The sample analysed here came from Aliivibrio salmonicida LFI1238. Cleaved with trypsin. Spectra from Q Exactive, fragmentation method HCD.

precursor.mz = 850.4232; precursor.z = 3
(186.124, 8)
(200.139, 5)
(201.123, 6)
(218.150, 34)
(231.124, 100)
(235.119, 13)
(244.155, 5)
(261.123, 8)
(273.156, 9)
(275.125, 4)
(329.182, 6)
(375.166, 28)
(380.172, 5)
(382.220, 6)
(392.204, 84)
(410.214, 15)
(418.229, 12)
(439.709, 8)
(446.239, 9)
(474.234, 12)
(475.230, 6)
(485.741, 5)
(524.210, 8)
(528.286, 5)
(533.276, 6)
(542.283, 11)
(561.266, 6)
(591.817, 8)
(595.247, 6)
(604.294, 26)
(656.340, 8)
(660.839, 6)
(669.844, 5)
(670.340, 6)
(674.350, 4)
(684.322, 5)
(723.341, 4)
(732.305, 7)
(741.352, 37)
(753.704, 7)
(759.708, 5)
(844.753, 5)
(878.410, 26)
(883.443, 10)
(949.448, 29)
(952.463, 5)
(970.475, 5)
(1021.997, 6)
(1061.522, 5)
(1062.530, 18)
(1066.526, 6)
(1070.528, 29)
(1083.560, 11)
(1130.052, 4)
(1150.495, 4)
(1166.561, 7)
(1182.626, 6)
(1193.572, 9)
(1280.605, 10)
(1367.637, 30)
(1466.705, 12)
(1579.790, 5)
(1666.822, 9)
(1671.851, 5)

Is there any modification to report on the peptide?
The answer is no.

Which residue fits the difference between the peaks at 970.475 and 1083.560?
Taking the difference yields 113.085, in agreement with leucine or isoleucine (L/I), residue mass 113.084.

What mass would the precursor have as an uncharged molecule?
Mass (neutral) 2548.248 Da, computed as (m/z − 1.00728) × 3.

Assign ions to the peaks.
[(218.150, "y2"), (418.229, "y4"), (604.294, "y6"), (741.352, "y7"), (878.410, "y8"), (439.709, "y8^2"), (949.448, "y9"), (475.230, "y9^2"), (1062.530, "y10"), (1193.572, "y11"), (1280.605, "y12"), (1367.637, "y13"), (684.322, "y13^2"), (1466.705, "y14"), (1579.790, "y15"), (1666.822, "y16"), (1021.997, "y19^2"), (1070.528, "y20^2"), (759.708, "y21^3"), (273.156, "b3"), (410.214, "b4"), (883.443, "b8"), (970.475, "b9"), (485.741, "b9^2"), (1083.560, "b10"), (542.283, "b10^2"), (1182.626, "b11"), (591.817, "b11^2"), (1671.851, "b16"), (1066.526, "b20^2"), (1166.561, "b22^2"), (200.139, "y2-H2O"), (201.123, "y2-NH3"), (329.182, "y3-H2O"), (723.341, "y7-H2O"), (1061.522, "y20-H2O^2"), (1130.052, "y21-H2O^2"), (392.204, "b4-H2O"), (952.463, "b9-H2O"), (533.276, "b10-H2O^2"), (669.844, "b13-H2O^2"), (382.220, "a4"), (844.753, "p-NH3^3"), (186.124, "internal GK"), (235.119, "internal HP"), (261.123, "internal PY"), (275.125, "internal HH"), (375.166, "internal PYN"), (474.234, "internal PYNV"), (561.266, "internal PYNVS"), (674.350, "internal PYNVSL"), (670.340, "b13-H2O^2 13C")]

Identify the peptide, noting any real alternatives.
SGKHPYNVSLVSSMIAHHGEAEAK [99%]